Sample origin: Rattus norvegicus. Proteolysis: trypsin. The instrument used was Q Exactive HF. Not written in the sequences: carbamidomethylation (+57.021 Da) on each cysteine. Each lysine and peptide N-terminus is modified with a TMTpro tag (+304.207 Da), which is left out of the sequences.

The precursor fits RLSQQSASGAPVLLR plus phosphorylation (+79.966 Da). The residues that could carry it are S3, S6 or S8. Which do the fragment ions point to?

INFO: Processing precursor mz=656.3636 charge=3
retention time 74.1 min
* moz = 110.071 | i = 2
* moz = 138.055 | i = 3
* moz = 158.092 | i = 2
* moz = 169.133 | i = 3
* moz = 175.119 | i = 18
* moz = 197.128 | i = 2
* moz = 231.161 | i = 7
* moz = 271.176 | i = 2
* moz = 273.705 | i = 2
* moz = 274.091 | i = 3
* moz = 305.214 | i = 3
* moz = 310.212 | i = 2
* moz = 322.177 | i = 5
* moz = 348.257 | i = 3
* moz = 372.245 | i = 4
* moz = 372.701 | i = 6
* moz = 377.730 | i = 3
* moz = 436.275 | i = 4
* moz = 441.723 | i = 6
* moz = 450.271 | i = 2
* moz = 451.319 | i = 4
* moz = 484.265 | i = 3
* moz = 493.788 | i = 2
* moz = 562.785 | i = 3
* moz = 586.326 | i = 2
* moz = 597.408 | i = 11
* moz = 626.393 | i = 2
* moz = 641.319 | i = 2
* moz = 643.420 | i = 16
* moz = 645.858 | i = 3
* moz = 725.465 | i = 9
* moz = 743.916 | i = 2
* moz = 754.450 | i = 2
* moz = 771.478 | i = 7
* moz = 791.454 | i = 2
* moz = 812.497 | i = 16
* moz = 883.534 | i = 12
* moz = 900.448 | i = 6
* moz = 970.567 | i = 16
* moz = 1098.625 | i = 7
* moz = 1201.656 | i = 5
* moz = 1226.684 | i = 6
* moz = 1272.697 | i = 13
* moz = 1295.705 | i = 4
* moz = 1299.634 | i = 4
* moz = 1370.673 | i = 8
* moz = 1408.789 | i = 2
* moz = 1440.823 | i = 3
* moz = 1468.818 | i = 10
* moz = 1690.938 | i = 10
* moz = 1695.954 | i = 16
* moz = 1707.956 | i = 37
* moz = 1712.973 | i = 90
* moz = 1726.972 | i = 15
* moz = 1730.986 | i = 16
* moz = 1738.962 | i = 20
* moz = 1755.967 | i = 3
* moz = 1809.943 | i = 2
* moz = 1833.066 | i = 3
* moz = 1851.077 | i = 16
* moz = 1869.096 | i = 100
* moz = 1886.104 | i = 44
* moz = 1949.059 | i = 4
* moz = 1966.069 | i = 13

S3 is the site: RLS[Phospho]QQSASGAPVLLR. Ion(s) y10 at 970.567, y11 at 1098.625 and y12 at 1226.684: match for S3, no match for S6. S3, not S8, is consistent with y8 at 812.497, y9 at 883.534 and y10 at 970.567.

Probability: 99%
Fragment ions: 158.092 -> y1-NH3; 175.119 -> y1; 231.161 -> b1++; 271.176 -> y2-NH3; 305.214 -> tag ion; 310.212 -> PVL internal; 450.271 -> b5-H3PO4++; 493.788 -> b6-H3PO4++; 597.408 -> y5; 641.319 -> b9-H2O++; 643.420 -> b3-H3PO4; 725.465 -> y7; 771.478 -> b4-H3PO4; 791.454 -> b13-H3PO4++; 812.497 -> y8; 883.534 -> y9; 970.567 -> y10; 1098.625 -> y11; 1201.656 -> b9-H3PO4; 1226.684 -> y12; 1272.697 -> b10-H3PO4; 1295.705 -> y13-H3PO4; 1299.634 -> b9; 1370.673 -> b10; 1408.789 -> y14-H3PO4; 1468.818 -> b12-H3PO4